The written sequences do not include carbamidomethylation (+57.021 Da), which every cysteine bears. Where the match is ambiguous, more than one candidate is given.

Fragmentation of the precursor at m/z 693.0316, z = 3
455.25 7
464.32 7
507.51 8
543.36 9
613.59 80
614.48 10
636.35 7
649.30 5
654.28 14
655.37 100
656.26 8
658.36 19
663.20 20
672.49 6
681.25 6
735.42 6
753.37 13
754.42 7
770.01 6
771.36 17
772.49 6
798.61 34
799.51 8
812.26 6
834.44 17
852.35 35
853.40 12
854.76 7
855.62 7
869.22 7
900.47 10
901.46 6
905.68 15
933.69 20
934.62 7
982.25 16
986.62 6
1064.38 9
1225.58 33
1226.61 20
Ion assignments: y5 543.36, y6 +D 658.36, y7 +L 771.36, y8 +E 900.47, y11 +PDL 1225.58, y11++ 613.59, y12++ +V 663.20, y14++ +DV 770.01, y15++ +G 798.61, y16++ +L 854.76, y17++ +T 905.68, b7 654.28, b8 +V 753.37, b9 +V 852.35, b11 +PD 1064.38, b17++ 869.22, b5-H2O 464.32, b7-H2O 636.35, b8-H2O 735.42, b9-H2O 834.44, y7 iso1 772.49, b9 iso1 853.40, y8 iso1 901.46, y11 iso1 1226.61
Leading candidate: PGLTLGDVVPDLELDTTHGK - confident
PTMs: none | Formula: C91H149N23O32 | Share of listed intensity explained: 65% | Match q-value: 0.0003 | Protein: 1-Cys peroxiredoxin B (Os07g0638400, P0C5D1) | Protein positions: 2-21 | Neutral mass: 2076.073 Da

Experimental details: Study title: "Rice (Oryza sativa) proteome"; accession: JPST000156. The origin of the sample is Oryza sativa. Sample conditions: material: undifferentiated cultured cells; extract: tryptic digest. The proteins had been digested by trypsin. Recorded on LTQ Orbitrap. MS2 resolution: low (0.5 m/z tolerance).